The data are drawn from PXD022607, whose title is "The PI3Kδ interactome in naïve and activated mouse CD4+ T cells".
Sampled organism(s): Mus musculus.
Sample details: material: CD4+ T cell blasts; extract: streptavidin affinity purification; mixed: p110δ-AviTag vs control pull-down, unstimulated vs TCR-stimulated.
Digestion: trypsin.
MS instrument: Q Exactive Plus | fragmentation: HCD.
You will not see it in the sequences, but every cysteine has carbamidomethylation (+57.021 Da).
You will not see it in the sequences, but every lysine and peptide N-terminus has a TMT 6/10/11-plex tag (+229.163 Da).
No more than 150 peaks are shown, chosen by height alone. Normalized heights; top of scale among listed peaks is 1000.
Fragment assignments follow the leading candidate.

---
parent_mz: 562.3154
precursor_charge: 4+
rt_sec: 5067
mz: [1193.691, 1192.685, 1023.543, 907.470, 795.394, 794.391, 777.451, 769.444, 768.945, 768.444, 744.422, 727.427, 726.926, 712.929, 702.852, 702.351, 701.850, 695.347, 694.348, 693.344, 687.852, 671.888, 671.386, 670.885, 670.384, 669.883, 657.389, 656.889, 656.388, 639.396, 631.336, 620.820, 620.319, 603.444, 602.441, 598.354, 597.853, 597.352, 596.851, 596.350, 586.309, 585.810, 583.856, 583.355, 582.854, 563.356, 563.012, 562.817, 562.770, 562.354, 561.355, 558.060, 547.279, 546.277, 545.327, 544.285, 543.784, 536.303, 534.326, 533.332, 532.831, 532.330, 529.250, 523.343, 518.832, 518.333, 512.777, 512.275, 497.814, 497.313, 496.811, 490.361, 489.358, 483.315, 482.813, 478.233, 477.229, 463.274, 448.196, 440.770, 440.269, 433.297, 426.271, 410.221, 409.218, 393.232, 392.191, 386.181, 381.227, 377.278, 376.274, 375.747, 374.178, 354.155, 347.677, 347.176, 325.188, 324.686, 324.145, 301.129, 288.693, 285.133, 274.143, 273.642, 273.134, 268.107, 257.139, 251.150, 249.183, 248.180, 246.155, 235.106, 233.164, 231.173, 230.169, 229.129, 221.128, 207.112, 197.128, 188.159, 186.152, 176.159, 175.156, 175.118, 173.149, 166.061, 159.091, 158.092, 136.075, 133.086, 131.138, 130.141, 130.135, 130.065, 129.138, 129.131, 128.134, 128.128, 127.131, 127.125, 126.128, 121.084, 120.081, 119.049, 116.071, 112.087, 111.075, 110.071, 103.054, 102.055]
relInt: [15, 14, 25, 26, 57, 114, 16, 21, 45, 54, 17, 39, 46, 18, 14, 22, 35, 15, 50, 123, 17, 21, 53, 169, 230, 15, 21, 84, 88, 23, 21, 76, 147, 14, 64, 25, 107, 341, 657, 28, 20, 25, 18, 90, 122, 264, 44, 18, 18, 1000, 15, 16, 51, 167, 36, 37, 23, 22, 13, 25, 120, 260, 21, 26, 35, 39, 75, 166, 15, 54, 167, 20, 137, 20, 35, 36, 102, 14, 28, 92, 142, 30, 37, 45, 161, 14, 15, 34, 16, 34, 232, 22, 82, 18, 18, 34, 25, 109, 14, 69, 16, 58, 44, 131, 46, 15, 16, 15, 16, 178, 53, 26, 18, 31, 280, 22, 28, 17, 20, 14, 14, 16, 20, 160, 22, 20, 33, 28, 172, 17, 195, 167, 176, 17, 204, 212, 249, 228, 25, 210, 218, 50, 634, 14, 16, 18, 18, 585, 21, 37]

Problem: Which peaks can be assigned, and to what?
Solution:
| m/z | ion |
|---|---|
| 102.055 | immonium E |
| 110.071 | immonium H |
| 111.075 | immonium H M+1 |
| 112.087 | immonium R-NH3 |
| 120.081 | immonium F |
| 121.084 | immonium F M+1 |
| 126.128 | reporter ion |
| 127.125 | reporter ion |
| 127.131 | reporter ion |
| 128.128 | reporter ion |
| 128.134 | reporter ion |
| 129.131 | reporter ion |
| 129.138 | reporter ion |
| 130.135 | reporter ion |
| 130.141 | reporter ion |
| 131.138 | reporter ion |
| 136.075 | immonium Y |
| 158.092 | y1-NH3 |
| 175.118 | y1 |
| 207.112 | int. YA-CO |
| 229.129 | y2-NH3 |
| 230.169 | tag ion |
| 231.173 | tag ion M+1 |
| 235.106 | int. YA |
| 246.155 | y2 |
| 257.139 | int. FH-CO |
| 273.134 | int. HY-CO |
| 273.642 | y4++ |
| 274.143 | y4++ M+1 |
| 285.133 | int. FH |
| 301.129 | int. HY |
| 347.176 | y5++ |
| 347.677 | y5++ M+1 |
| 375.747 | b2++ |
| 386.181 | int. TFH |
| 392.191 | y3-NH3 |
| 393.232 | b1 |
| 409.218 | y3 |
| 410.221 | y3 M+1 |
| 440.269 | b3++ |
| 440.770 | b3++ M+1 |
| 448.196 | int. FHY |
| 496.811 | b4++ |
| 497.313 | b4++ M+1 |
| 497.814 | b4++ M+2 |
| 529.250 | y4-NH3 |
| 532.330 | b5++ |
| 532.831 | b5++ M+1 |
| 533.332 | b5++ M+2 |
| 546.277 | y4 |
| 547.279 | y4 M+1 |
| 558.060 | precursor-NH3++++ |
| 596.851 | b6++ |
| 597.352 | b6++ M+1 |
| 597.853 | b6++ M+2 |
| 598.354 | b6++ M+3 |
| 670.384 | b7++ |
| 670.885 | b7++ M+1 |
| 671.386 | b7++ M+2 |
| 671.888 | b7++ M+3 |
| 693.344 | y5 |
| 694.348 | y5 M+1 |
| 695.347 | y5 M+2 |
| 726.926 | b8++ |
| 727.427 | b8++ M+1 |
| 768.444 | b9-H2O++ |
| 768.945 | b9-H2O++ M+1 |
| 769.444 | b9-H2O++ M+2 |
| 777.451 | b9++ |
| 794.391 | y6 |
| 795.394 | y6 M+1 |
| 907.470 | y7 |
| 1192.685 | b6 |
| 1193.691 | b6 M+1 |

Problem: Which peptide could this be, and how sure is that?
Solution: YKELAEFLTFHYAR 99%

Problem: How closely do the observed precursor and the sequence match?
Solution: The m/z calculates to 562.3148, so the error is +1.1 ppm.

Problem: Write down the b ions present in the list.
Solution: b1, b2, b3, b4, b5, b6, b7, b8 and b9.

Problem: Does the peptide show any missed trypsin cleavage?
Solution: 1, C-terminal to K2.